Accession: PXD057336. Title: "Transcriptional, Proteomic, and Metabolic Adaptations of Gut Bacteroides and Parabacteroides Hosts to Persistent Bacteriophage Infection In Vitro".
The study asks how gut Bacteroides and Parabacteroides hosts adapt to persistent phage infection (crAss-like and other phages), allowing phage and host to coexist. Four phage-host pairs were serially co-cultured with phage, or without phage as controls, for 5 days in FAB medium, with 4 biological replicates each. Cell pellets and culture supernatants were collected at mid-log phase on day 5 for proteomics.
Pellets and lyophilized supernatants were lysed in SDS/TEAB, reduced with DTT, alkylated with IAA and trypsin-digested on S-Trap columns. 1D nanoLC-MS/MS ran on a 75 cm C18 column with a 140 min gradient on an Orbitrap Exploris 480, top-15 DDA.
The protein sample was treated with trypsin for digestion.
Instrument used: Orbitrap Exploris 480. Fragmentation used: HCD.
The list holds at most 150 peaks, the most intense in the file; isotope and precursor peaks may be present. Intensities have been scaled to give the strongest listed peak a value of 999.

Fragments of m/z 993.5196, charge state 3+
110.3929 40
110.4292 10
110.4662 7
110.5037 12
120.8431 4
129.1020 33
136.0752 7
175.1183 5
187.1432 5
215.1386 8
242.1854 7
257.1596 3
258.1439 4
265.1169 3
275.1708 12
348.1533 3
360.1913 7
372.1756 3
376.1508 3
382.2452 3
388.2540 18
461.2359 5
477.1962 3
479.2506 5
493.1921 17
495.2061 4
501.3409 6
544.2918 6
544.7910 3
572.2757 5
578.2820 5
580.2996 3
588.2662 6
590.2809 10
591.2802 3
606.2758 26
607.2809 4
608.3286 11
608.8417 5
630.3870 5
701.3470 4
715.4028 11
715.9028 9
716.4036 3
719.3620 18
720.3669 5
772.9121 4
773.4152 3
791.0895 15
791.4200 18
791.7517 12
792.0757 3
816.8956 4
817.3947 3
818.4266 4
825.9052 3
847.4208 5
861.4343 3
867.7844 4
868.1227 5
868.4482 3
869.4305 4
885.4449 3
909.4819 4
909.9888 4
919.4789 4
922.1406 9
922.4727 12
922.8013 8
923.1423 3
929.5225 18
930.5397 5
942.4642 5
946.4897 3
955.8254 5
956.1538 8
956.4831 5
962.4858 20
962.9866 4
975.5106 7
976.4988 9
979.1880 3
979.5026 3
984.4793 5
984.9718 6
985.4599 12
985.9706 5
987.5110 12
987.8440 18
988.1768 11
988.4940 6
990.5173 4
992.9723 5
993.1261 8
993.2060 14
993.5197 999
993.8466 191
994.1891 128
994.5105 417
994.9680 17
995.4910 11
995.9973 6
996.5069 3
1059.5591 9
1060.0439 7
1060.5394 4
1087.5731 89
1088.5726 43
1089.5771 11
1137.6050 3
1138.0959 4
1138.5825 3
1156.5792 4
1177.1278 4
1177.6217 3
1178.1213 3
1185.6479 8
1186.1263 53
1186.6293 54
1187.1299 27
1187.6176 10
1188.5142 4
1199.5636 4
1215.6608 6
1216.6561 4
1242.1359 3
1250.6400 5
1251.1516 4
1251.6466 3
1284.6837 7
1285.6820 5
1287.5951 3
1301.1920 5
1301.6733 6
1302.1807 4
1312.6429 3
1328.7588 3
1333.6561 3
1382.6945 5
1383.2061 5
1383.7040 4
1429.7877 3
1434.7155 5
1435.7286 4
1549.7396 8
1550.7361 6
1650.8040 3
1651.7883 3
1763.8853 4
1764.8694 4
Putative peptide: ITYTEPGVKGDTATN(deam)TLKPATVESGATVR
Conf.: very strong
Chemical formula: C128H212N34O47
Monoisotopic mass: 2977.5244 Da
Precursor error: +4.2 ppm
Intensity explained: 68%
Bond coverage: 20 of 28
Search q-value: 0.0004
Protein: Elongation factor P (efp, A0A139KUF7)
Residues: 134-162
Observed mass: 2977.537 Da
Residues whose order the peaks leave open: G7-V8, G10-D11, T12-A13, E23-V28
Interpreted peaks:
- 136.0752: immonium Y
- 175.1183: y1+
- 187.1432: a2+
- 215.1386: b2+
- 242.1854: int LK
- 257.1596: y2-NH3+
- 265.1169: int TY
- 360.1913: y7++
- 382.2452: int PGVK
- 461.2359: b4-H2O+
- 479.2506: b4+
- 495.2061: int TYTE
- 544.2918: y11++
- 544.7910: y11++ M+1
- 572.2757: b11-H2O++
- 590.2809: b5-H2O+
- 591.2802: b5-H2O+ M+1
- 608.3286: y12++
- 701.3470: y7-H2O+
- 715.4028: y14++
- 715.9028: y14++ M+1
- 716.4036: y14++ M+2
- 719.3620: y7+
- 720.3669: y7+ M+1
- 772.9121: y15++
- 773.4152: y15++ M+1
- 816.8956: b16-H2O++
- 817.3947: b16-H2O++ M+1
- 818.4266: y8+
- 825.9052: b16++
- 861.4343: b8+
- 867.7844: y26+++
- 868.1227: y26+++ M+1
- 909.4819: y18++
- 909.9888: y18++ M+1
- 919.4789: y9+
- 922.1406: y27+++
- 922.4727: y27+++ M+1
- 922.8013: y27+++ M+2
- 923.1423: y27+++ M+3
- 946.4897: b18++
- 955.8254: y28+++
- 956.1538: y28+++ M+1
- 956.4831: y28+++ M+2
- 987.5110: parent-H2O+++
- 987.8440: parent-H2O+++ M+1
- 988.1768: parent-H2O+++ M+2
- 990.5173: y10+
- 993.5197: parent+++
- 993.8466: parent+++ M+1
- 994.1891: parent+++ M+2
- 995.4910: y20++
- 995.9973: y20++ M+1
- 996.5069: y20++ M+2
- 1059.5591: y21++
- 1087.5731: y11+
- 1088.5726: y11+ M+1
- 1089.5771: y11+ M+2
- 1137.6050: y23++
- 1177.1278: y24-H2O++
- 1177.6217: y24-H2O++ M+1
- 1178.1213: y24-H2O++ M+2
- 1186.1263: y24++
- 1186.6293: y24++ M+1
- 1187.1299: y24++ M+2
- 1215.6608: y12+
- 1216.6561: y12+ M+1
- 1250.6400: y25++
- 1251.1516: y25++ M+1
- 1251.6466: y25++ M+2
- 1301.1920: y26++
- 1328.7588: y13+
- 1333.6561: b13+
- 1382.6945: y27++
- 1383.2061: y27++ M+1
- 1383.7040: y27++ M+2
- 1429.7877: y14+
- 1434.7155: b14+
- 1435.7286: b14+ M+1
- 1549.7396: b15+
- 1550.7361: b15+ M+1
- 1650.8040: b16+
- 1763.8853: b17+